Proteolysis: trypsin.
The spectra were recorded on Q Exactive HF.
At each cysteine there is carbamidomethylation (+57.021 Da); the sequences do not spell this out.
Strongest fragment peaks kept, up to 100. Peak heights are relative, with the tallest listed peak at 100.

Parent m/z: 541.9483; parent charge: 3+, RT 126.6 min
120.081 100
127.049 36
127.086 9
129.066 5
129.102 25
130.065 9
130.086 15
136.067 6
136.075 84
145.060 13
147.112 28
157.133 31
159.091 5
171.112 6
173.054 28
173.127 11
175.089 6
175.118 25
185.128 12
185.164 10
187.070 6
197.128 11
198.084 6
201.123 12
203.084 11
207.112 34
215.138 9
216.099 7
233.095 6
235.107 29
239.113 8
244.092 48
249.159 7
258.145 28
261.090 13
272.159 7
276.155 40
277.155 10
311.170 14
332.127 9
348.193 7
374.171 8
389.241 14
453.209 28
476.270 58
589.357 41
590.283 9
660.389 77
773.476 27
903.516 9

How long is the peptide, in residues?
15 residues long.

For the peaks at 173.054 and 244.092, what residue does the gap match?
The step is 71.038; alanine (A) has residue mass 71.037 and matches it.

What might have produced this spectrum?
GDALYAMELALSLEK
Certainty: 99%

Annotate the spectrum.
y1 at 147.112 | y2 at 276.155 | y3 at 389.241 | y4 at 476.270 | y5 at 589.357 | y6 at 660.389 | y7 at 773.476 | b2 at 173.054 | b3 at 244.092 | y1-H2O at 129.102 | y1-NH3 at 130.086 | y2-H2O at 258.145 | a2 at 145.060 | a3 at 216.099 | int. AL-CO at 157.133 | int. LS-CO at 173.127 | int. AM-CO at 175.089 | int. AL at 185.128 | int. DA at 187.070 | int. LS at 201.123 | int. AM at 203.084 | int. YA-CO at 207.112 | int. ME-CO at 233.095 | int. YA at 235.107 | int. LY-CO at 249.159 | int. ME at 261.090 | int. ALS at 272.159 | int. LY at 277.155 | int. AME at 332.127 | int. ALY at 348.193 | int. MEL at 374.171 | immonium Y at 136.075

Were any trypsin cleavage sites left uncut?
None.

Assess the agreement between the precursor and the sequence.
The mass error is +0.3 ppm, as the calculated m/z is 541.9481.

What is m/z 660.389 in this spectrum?
The m/z 660.389 peak is y6, meaning the last 6 residues (ALSLEK), charge 1+.

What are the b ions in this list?
b2 and b3.